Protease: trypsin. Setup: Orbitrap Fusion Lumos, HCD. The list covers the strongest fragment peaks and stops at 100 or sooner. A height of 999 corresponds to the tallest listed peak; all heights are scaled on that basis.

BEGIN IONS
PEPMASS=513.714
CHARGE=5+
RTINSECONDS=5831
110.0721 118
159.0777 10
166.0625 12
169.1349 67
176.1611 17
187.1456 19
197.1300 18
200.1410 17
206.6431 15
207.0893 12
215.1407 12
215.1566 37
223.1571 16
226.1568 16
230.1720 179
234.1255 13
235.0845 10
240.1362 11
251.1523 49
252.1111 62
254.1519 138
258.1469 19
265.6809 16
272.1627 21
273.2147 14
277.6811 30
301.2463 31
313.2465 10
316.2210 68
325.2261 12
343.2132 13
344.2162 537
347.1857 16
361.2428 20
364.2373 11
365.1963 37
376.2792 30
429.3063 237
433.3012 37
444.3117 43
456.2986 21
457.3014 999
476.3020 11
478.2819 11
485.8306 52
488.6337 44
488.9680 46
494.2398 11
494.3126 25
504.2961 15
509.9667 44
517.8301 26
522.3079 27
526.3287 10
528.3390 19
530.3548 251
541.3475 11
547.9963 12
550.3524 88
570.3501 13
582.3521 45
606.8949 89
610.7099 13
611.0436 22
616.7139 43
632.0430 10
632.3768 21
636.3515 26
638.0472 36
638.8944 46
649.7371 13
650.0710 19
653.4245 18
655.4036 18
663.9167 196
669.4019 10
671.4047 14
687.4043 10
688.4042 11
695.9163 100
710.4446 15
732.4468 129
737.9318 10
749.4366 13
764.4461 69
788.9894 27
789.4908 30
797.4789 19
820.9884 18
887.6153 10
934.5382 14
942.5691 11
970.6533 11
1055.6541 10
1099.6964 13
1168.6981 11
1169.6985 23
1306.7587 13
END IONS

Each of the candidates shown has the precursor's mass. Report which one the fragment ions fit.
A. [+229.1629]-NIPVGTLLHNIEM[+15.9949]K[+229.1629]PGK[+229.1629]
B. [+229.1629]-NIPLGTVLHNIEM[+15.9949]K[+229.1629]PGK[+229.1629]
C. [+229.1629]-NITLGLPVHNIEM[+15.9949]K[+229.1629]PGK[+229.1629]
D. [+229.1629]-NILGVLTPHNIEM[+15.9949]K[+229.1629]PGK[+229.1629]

[+229.1629]-NIPVGTLLHNIEM[+15.9949]K[+229.1629]PGK[+229.1629], choice A. How many b and y ions match? 18 for A, 15 for B, 15 for C and 14 for D.

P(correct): 99%
Identified fragments: 376.2792 y1 | 433.3012 y2 | 530.3548 y3 | 265.6809 y3++ | 887.6153 y4 | 444.3117 y4++ | 517.8301 y5++ | 582.3521 y6++ | 638.8944 y7++ | 695.9163 y8++ | 764.4461 y9++ | 509.9667 y9+++ | 820.9884 y10++ | 638.0472 y13+++ | 344.2162 b1 | 457.3014 b2 | 653.4245 b4 | 710.4446 b5 | 970.6533 y5-CH4SO | 485.8306 y5-CH4SO++ | 1099.6964 y6-CH4SO | 550.3524 y6-CH4SO++ | 606.8949 y7-CH4SO++ | 663.9167 y8-CH4SO++ | 687.4043 y8-NH3++ | 732.4468 y9-CH4SO++ | 788.9894 y10-CH4SO++ | 316.2210 a1 | 429.3063 a2 | 159.0777 internal GT | 169.1349 internal PV-CO | 187.1456 internal TL-CO | 197.1300 internal PV | 215.1407 internal TL | 223.1571 internal LH-CO | 240.1362 internal VGT-H2O | 251.1523 internal LH | 252.1111 internal HN | 254.1519 internal PVG | 258.1469 internal VGT | 272.1627 internal GTL | 364.2373 internal LLH | 365.1963 internal LHN | 478.2819 internal LLHN | 494.2398 internal HNIE | 110.0721 immonium H | 230.1720 cleaved tag | 789.4908 y10-CH4SO++ 13C